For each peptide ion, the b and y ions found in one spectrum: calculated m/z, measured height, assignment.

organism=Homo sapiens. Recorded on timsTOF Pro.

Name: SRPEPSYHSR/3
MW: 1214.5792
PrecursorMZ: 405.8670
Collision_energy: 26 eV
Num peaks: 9
200.109 11 y3++
244.140 48 b2+
262.151 100 y2+
341.193 16 b3+
399.210 66 y3+
470.236 78 b4+
562.273 16 y4+
649.305 32 y5+
654.321 18 b6+

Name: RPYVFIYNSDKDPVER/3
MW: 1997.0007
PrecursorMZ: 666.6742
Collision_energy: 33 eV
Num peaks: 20
304.162 51 y2+
332.184 49 b5++
417.224 22 b3+
473.235 50 y8++
500.283 31 y4+
516.293 23 b4+
527.279 39 b8++
611.789 38 y10++
615.310 61 y5+
663.361 92 b5+
668.331 100 y11++
741.865 25 y12++
743.405 43 y6+
776.445 60 b6+
858.432 22 y7+
912.452 24 b15++
939.509 72 b7+
945.464 38 y8+
1059.506 21 y9+
1222.570 50 y10+

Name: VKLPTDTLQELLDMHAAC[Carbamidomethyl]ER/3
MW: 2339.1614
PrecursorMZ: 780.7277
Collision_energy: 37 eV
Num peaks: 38
228.171 22 b2+
270.181 60 b5++
341.255 100 b3+
372.166 22 y6++
378.219 23 b7++
437.687 35 y7++
438.307 37 b4+
464.192 14 y3+
495.200 41 y8++
498.790 45 b9++
535.229 23 y4+
539.355 19 b5+
551.742 23 y9++
563.311 27 b10++
606.266 29 y5+
608.284 32 y10++
619.853 22 b11++
654.382 34 b6+
672.805 13 y11++
736.835 36 y12++
743.325 45 y6+
755.430 6 b7+
793.377 12 y13++
843.901 20 y14++
867.958 20 b15++
874.366 39 y7+
901.414 22 y15++
938.995 24 b17++
951.938 44 y16++
989.393 20 y8+
996.572 21 b9+
1000.464 90 y17++
1057.006 36 y18++
1102.477 12 y9+
1125.615 13 b10+
1238.699 12 b11+
1344.604 20 y11+
1472.662 12 y12+

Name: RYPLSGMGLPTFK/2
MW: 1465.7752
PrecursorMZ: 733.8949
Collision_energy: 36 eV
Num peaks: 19
294.181 29 y2+
320.172 15 b2+
395.229 30 y3+
492.282 100 y4+
530.309 21 b4+
605.366 24 y5+
617.341 20 b5+
662.387 24 y6+
674.362 17 b6+
793.428 6 y7+
805.403 23 b7+
850.449 28 y8+
862.424 26 b8+
937.481 10 y9+
975.508 28 b9+
1072.561 5 b10+
1147.618 12 y11+
1173.609 20 b11+
1320.677 18 b12+

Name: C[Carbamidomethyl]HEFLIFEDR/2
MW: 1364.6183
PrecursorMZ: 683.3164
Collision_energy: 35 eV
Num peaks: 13
290.146 47 y2+
298.097 86 b2+
419.188 17 y3+
427.139 100 b3+
566.257 40 y4+
574.208 30 b4+
679.341 78 y5+
687.292 44 b5+
792.425 38 y6+
800.376 33 b6+
939.493 51 y7+
1068.536 38 y8+
1191.514 9 b9+

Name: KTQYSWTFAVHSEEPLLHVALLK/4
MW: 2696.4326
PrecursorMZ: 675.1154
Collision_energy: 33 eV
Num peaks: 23
260.197 58 y2+
397.268 79 y7++
397.695 10 b6++
444.318 73 y4+
502.337 100 y9++
543.386 48 y5+
557.272 79 b9++
675.336 25 b11++
680.445 22 y6+
743.425 20 y13++
792.959 42 y14++
793.529 39 y7+
828.478 48 y15++
847.894 67 b14++
895.431 21 b7+
896.420 12 b15++
902.012 47 y16++
952.536 24 y17++
1009.505 58 b17++
1078.034 11 b18++
1089.091 42 y19++
1113.536 39 b9+
1212.605 22 b10+

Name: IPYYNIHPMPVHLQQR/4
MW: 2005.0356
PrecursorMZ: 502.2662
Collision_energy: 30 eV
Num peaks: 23
303.178 15 y2+
341.193 31 y5++
374.207 3 b3+
390.727 20 y6++
431.236 39 y3+
439.254 62 y7++
451.232 23 b7++
504.774 21 y8++
537.271 17 b4+
544.320 100 y4+
553.300 21 y9++
651.314 30 b5+
663.339 4 b11++
678.372 11 y11++
681.379 41 y5+
735.393 3 y12++
764.398 17 b6+
780.448 7 y6+
816.925 15 y13++
877.500 44 y7+
901.457 14 b7+
1008.541 15 y8+
1105.594 14 y9+